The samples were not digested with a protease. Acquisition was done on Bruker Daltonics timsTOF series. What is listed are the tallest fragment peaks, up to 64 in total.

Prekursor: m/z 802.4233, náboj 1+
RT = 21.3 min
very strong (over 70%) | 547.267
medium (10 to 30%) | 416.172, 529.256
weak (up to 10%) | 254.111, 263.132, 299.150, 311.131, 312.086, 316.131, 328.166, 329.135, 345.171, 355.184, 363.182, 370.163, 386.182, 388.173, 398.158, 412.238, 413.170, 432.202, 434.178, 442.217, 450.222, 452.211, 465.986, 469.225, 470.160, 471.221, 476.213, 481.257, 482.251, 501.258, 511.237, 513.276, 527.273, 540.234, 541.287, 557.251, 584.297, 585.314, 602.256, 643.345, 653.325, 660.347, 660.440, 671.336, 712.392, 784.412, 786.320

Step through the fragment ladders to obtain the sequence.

The 1+ precursor ion, m/z 802.4233, has neutral mass 801.416 Da.

y series, reading in from the C-terminus, initial value water plus a proton (19.018):
y(n) 363.182: +344.164 = a gap that this step does not resolve
y(n) 450.222: +87.040 = S
y(n) 547.267: +97.045 = P
y(n) 660.347: +113.080 = L/I
Mass difference, last y ion to MH+: 142.08 = a gap consistent with A + A

The b-ion series, read from the N-terminus, with a start of 1.007 (one proton):
b(n) 527.273: +526.266 = a gap that this step does not resolve
b(n) 584.297: +57.024 = G
b(n) 671.336: +87.039 = S
Final b -> MH+ less water: 113.08 = L/I

b 527.273 plus y 363.182 differs from the neutral mass plus two protons by 87.02 = S

So far the sequence reads {142.08}LPSSGSL, with masses in place of the unread parts. I and L are not distinguished.

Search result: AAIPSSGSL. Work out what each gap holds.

142.08: AA, 142.074 by calculation
Total: 801.423 Da calculated, 801.416 Da from the precursor.

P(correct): 0.99
Interpreted peaks:
mz,ion
345.171,y4-18
363.182,y4
416.172,int PSSGS
432.202,y5-18
450.222,y5
527.273,b6
529.256,y6-18
547.267,y6
584.297,b7
653.325,b8-18
660.347,y7
671.336,b8
784.412,p-18